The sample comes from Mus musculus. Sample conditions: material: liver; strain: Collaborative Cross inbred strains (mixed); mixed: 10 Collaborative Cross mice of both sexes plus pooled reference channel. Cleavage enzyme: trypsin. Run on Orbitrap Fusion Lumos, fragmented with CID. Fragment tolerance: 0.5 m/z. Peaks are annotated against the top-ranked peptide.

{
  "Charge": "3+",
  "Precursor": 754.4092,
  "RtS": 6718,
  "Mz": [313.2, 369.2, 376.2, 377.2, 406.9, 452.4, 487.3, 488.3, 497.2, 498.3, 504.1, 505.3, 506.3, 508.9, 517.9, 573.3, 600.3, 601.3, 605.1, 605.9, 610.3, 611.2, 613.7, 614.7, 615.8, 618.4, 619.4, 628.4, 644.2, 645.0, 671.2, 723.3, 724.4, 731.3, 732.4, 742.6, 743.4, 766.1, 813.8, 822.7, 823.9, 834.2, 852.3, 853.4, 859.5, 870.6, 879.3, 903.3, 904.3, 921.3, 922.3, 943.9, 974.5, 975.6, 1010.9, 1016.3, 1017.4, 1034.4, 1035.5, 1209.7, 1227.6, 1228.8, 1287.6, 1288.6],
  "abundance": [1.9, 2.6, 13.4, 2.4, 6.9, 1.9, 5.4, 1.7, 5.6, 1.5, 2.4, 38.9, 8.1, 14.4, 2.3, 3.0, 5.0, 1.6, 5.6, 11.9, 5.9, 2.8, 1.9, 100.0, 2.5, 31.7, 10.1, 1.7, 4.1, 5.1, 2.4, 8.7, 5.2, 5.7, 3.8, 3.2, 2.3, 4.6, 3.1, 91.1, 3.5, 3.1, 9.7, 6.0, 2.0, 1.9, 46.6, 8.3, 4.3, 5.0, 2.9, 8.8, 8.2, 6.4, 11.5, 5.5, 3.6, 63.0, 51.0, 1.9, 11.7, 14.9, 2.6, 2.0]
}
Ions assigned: y1 = 376.2, y1 isotope = 377.2, y2-H2O = 487.3, y2-H2O isotope = 488.3, y2 = 505.3, y2 isotope = 506.3, b3 = 573.3, y3-H2O = 600.3, y3-H2O isotope = 601.3, y9++ = 614.7, y3 = 618.4, y3 isotope = 619.4, y4 = 731.3, b13++ = 822.7, y5 = 859.5, b14++ = 879.3, b6-H2O = 903.3, b6-H2O isotope = 904.3, b6 = 921.3, b6 isotope = 922.3, b15++ = 943.9, y6 = 974.5, y6 isotope = 975.6, b7 = 1034.4, b7 isotope = 1035.5, y9 = 1227.6, b10 = 1287.6, b10 isotope = 1288.6
Proposed peptide: [+229.1629]-DIDTC[+57.0215]SIPGVDQLIEK[+229.1629]
Confidence: 99%
Formula: C92[13C]8H167N21[15N]2O33S
Monoisotopic mass: 2260.2026 Da
Precursor error: +1.4 ppm
Share of listed intensity explained: 75%
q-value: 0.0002
Protein match: Cingulin-like protein 1 (Cgnl1, Q6AW69)
Species: Mus musculus
Measured neutral mass: 2260.206 Da
Stretches of unproven order: D1-D3, T4-S6, P8-V10